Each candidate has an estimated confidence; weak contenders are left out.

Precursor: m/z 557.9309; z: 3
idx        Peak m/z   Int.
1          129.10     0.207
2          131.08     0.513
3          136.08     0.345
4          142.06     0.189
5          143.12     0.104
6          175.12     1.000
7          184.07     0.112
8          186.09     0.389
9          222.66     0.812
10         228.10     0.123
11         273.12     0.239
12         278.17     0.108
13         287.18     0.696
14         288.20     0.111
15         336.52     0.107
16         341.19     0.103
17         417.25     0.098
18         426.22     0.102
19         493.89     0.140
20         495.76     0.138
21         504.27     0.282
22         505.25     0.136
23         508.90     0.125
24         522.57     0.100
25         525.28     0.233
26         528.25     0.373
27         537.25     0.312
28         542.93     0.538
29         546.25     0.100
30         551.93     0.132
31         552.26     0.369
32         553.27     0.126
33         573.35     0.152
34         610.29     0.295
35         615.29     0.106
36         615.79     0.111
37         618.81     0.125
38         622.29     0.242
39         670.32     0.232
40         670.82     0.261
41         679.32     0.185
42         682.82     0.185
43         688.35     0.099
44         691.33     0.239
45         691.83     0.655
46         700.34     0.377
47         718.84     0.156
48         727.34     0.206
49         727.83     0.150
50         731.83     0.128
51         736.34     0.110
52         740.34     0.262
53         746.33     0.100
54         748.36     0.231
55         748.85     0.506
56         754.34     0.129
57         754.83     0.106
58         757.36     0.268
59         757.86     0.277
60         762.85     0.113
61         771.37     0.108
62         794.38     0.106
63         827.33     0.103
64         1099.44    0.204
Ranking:
* [+57.0215]-TNYNDRYDEIRR | likely, 70%
Precursor neutral mass: 1670.771 Da
Peak labels:
- y1 +R, 175.12
- y3^2 +IR, 222.66
- y4 +E, 573.35
- y4^2, 287.18
- y6^2 +YD, 426.22
- y7^2 +R, 504.27
- y9^2 +ND, 618.81
- y10^2 +Y, 700.34
- y11^2 +N, 757.36
- y11^3, 505.25
- b2 +[+57.0215]-TN, 273.12
- b8, 1099.44
- y4-H2O^2, 278.17
- y7-NH3^2, 495.76
- y8-NH3^2, 553.27
- y9-NH3^2, 610.29
- y10-H2O^2, 691.33
- y10-NH3^2, 691.83
- y11-H2O^2, 748.36
- y11-NH3^2, 748.85
- b11-H2O^2, 740.34
- a1, 131.08
- prec-H2O^3, 551.93
- prec-NH3^3, 552.26
- imm(Y), 136.08
- y11^2 M+1, 757.86

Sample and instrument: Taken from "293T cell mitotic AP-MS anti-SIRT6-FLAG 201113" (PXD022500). In terms of species, the sample is from Homo sapiens. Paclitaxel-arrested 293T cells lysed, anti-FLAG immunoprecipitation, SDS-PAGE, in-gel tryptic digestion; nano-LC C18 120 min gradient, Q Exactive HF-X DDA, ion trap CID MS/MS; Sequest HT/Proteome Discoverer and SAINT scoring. Conditions of this sample: strain: HEK293T; material: cells; treatment: paclitaxel (mitotic arrest); time: mitosis; medium: DMEM with 10% fetal bovine serum; extract: anti-FLAG immunoprecipitation, in-gel digest. Cleavage enzyme: trypsin. Precursors were fragmented using HCD.